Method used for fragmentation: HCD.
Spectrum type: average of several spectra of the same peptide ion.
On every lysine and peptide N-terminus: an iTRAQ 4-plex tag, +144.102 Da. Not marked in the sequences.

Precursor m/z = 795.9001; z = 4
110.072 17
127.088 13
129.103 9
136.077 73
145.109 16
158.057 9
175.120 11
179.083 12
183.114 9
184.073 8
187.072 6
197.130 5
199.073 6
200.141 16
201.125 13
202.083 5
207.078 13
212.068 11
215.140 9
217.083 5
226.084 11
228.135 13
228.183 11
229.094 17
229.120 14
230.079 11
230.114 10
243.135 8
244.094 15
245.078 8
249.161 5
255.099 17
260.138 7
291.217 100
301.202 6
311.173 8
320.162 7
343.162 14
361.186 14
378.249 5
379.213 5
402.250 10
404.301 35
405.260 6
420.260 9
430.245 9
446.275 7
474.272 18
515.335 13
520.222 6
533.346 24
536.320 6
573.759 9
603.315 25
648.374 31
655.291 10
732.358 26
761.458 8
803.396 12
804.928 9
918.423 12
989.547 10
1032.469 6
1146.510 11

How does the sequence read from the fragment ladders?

In neutral form, the 4+ precursor at m/z 795.9001 has a mass of 3179.571 Da.

We read the y series from the C-terminus, starting from water plus a proton (19.018):
y1 291.217: +272.199 = K(+144.10)
y2 404.301: +113.084 = L/I
y3 533.346: +129.045 = E
y4 648.374: +115.028 = D
y5 761.458: +113.084 = L/I
y7 989.547: +228.089 = possibly M + P, or N + N
Step from the final y ion to the whole peptide (MH+): 2191.03 = a stretch that the mass alone does not identify

With a proton (1.007) as the starting point, the b ladder from the N-terminus reads:
b1 260.138: +259.131 = D with the terminal +144.10
b2 361.186: +101.048 = T
b3 474.272: +113.086 = L/I
b4 603.315: +129.043 = E
b5 732.358: +129.043 = E
b6 803.396: +71.038 = A
b7 918.423: +115.027 = D
b8 1032.469: +114.046 = N
b9 1146.510: +114.041 = N

Across the two ladders, b 1146.510 to the complement of y 989.547: 1045.53 = a stretch that the mass alone does not identify

Combined: DTLEEADNN[1045.53][228.089]LDELK. These steps give only the mass of each gap. L is written for L/I.

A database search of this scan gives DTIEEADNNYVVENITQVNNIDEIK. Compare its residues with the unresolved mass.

Gap 1045.53 -> YVVENITQV (1045.544)
Gap 228.089 -> NN (228.086)
Whole peptide: calculated 3179.571 Da, measured 3179.571.

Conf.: high
Annotation: 291.217 y1; 136.077 immonium Y; 404.301 y2; 648.374 y4; 732.358 b5; 603.315 b4; 533.346 y3; 474.272 b3; 229.094 internal NN; 145.109 cleaved tag; 200.141 internal NI-28; 244.094 internal EN; 343.162 internal VEN; 229.120 internal VE; 361.186 b2; 201.125 internal VE-28; 228.135 internal NI; 515.335 y3-18; 918.423 b7; 803.396 b6; 226.084 internal EN-18; 230.079 internal DN; 1146.510 b9; 230.114 internal TQ; 989.547 y7; 215.140 internal TI; 245.078 internal DE; 761.458 y5; 243.135 internal IE; 260.138 b1; 446.275 a3; 1032.469 b8; 187.072 internal AD; 202.083 internal DN-28; 197.130 internal TI-18; 217.083 internal DE-28